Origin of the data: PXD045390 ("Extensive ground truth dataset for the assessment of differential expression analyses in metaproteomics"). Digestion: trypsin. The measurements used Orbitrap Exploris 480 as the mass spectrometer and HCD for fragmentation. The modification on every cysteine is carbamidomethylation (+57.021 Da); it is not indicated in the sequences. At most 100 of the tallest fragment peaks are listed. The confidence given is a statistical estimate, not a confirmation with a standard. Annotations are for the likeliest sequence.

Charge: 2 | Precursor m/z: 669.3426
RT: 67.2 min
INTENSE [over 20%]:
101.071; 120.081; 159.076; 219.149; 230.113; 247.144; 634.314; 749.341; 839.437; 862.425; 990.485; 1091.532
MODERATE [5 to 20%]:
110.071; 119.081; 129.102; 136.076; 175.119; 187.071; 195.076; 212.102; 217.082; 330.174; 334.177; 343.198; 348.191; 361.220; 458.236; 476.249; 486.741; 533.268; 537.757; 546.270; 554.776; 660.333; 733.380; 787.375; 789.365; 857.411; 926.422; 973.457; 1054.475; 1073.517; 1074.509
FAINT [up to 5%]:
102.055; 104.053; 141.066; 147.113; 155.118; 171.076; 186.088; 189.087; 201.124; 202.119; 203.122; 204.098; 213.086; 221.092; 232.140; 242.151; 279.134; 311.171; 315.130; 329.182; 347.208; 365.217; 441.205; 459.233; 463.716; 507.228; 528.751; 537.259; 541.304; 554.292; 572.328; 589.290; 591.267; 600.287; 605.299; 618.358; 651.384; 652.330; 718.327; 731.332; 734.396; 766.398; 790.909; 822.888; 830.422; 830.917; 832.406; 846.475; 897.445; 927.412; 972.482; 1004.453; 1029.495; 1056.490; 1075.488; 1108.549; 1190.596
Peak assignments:
| m/z | ion |
|---|---|
| 175.119 | y1 +R |
| 361.220 | y3 +SV |
| 533.268 | y5 +GD |
| 634.314 | y6 +T |
| 749.341 | y7 +D |
| 990.485 | y9 +QI |
| 1091.532 | y10 +T |
| 546.270 | y10^2+ |
| 1190.596 | y11 +V |
| 247.144 | b2 +FV |
| 348.191 | b3 +T |
| 476.249 | b4 +Q |
| 862.425 | b8 |
| 731.332 | y7-H2O |
| 972.482 | y9-H2O |
| 973.457 | y9-NH3 |
| 486.741 | y9-H2O^2+ |
| 1073.517 | y10-H2O |
| 1074.509 | y10-NH3 |
| 537.259 | y10-H2O^2+ |
| 537.757 | y10-NH3^2+ |
| 458.236 | b4-H2O |
| 219.149 | a2 |
| 660.333 | precursor-H2O^2+ |
| 141.066 | int(TG-H2O) |
| 159.076 | int(TG) |
| 189.087 | int(DT-CO) |
| 201.124 | int(VT) |
| 202.119 | int(TQ-CO) |
| 212.102 | int(TQ-H2O) |
| 217.082 | int(DT) |
| 230.113 | int(TQ) |
| 242.151 | int(QI) |
| 311.171 | int(VTQ-H2O) |
| 329.182 | int(VTQ) |
| 343.198 | int(TQI) |
| 101.071 | imm. Q |
| 120.081 | imm. F |
Candidate sequences:
1. FVTQIDTGDSVR (prob. 90%)
Modified residues: none; Formula: C57H92N16O21; Calculated mass: 1336.6623 Da; Order taken from the database: S10-V11